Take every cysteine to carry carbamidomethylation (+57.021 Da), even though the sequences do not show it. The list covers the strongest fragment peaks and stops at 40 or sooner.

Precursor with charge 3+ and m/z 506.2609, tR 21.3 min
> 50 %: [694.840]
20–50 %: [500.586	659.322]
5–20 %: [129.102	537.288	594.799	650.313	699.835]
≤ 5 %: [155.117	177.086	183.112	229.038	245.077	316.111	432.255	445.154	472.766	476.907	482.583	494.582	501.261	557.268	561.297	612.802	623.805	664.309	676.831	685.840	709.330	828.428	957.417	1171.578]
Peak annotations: 177.086 y2; 432.255 y4; 561.297 y5; 472.766 y8^2+; 537.288 y9^2+; 594.799 y10^2+; 659.322 y11^2+; 694.840 y12^2+; 828.428 y7-17; 650.313 y11-18^2+; 685.840 y12-18^2+; 183.112 b2-17; 612.802 b10-17^2+; 500.586 parent-17^3+; 245.077 ED internal; 316.111 AED internal; 445.154 AEDE internal
Possible peptides:
* KAEDEVQRERVSA (prob. 99%)
Modifications: none; Elemental formula: C61H105N21O24; Calculated mass: 1515.7641 Da; Precursor error: -2.1 ppm; Share of listed intensity explained: 82%; Bond coverage: 8 of 12; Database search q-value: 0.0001; Protein's organism: Homo sapiens; Precursor neutral mass: 1515.761 Da; Order not shown by the fragments: V6-R8, R10-V11, S12-A13

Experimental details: The sample comes from Homo sapiens. Sample details: material: frontal cortex; clinical group: Alzheimer's disease. Protein cleavage by Lys-N. Instrument: Orbitrap Eclipse, HCD.